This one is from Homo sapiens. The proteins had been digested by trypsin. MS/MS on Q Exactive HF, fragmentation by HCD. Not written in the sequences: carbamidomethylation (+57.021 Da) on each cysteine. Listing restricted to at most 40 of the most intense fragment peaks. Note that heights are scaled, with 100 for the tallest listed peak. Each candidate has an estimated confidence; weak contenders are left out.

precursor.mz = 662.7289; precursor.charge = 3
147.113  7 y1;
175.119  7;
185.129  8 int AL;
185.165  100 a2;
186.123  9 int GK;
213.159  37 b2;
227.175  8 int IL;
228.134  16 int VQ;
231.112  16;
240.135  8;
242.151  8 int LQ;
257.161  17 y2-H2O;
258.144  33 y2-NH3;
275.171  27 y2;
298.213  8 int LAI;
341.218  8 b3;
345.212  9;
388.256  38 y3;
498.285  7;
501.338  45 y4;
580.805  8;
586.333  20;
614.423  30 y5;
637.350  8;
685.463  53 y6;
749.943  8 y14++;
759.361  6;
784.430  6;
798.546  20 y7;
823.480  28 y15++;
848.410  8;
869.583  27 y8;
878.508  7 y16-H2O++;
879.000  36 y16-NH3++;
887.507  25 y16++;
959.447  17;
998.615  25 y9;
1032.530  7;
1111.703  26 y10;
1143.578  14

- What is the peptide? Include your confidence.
  LVQFDSGKLEALAILLQK
Confidence: near certain

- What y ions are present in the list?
  y1, y2, y3, y4, y5, y6, y7, y8, y9, y10, y14, y15 and y16.

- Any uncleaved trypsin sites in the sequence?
  1, after K8.

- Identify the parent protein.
  E1A-binding protein p400 (EP400, Q96L91), residues 1892 to 1909.